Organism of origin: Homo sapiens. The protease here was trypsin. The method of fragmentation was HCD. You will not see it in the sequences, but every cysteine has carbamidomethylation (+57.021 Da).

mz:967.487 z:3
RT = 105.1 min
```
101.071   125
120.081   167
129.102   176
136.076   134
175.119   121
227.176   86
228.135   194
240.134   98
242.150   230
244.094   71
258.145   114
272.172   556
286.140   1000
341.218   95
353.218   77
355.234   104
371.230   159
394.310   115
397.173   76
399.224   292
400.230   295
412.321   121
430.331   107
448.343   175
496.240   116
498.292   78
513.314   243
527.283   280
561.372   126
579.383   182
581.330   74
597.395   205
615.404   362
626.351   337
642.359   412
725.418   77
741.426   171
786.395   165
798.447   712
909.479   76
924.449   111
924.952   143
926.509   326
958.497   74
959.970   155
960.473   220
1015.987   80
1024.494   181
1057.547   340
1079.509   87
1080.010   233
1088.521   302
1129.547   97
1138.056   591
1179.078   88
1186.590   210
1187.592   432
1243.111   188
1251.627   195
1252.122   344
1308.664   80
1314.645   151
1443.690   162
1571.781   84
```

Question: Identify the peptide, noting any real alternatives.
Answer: GDLLQVVQEAFEKEQEMQGVELQPR (prob. 0.99)

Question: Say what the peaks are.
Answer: 286.140 (b3); 798.447 (y7); 1138.056 (y19^2); 272.172 (y2); 1187.592 (y20^2); 642.359 (y5); 1252.122 (y21^2 M+1); 1057.547 (y9); 626.351 (b6); 926.509 (y8); 1088.521 (y18^2); 400.230 (y3); 399.224 (b4); 527.283 (b5); 513.314 (y4); 1080.010 (y18-17^2); 242.150 (internal-LQ); 960.473 (y16^2 M+1); 1186.590 (y10); 1251.627 (y21^2); 228.135 (internal-QV); 1243.111 (y21-17^2); 1024.494 (y17^2); 741.426 (y6); 120.081 (immonium F); 786.395 (y13^2); 1443.690 (y12); 371.230 (a4); 959.970 (y16^2); 1314.645 (y11); 924.952 (y15^2 M+1); 101.071 (immonium Q); 175.119 (y1); 258.145 (a3); 924.449 (y15^2); 355.234 (internal-LLQ); 1129.547 (y19-17^2); 341.218 (internal-LQV); 1179.078 (y20-17^2); 1079.509 (y18-18^2); 227.176 (internal-LL); 1571.781 (y13); 1015.987 (y17-17^2); 725.418 (b7); 909.479 (y8-17)

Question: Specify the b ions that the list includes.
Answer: b3, b4, b5, b6 and b7.

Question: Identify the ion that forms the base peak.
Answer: The peak at m/z 286.140 is the ion b3, which here means the first 3 residues (GDL), charge 1+.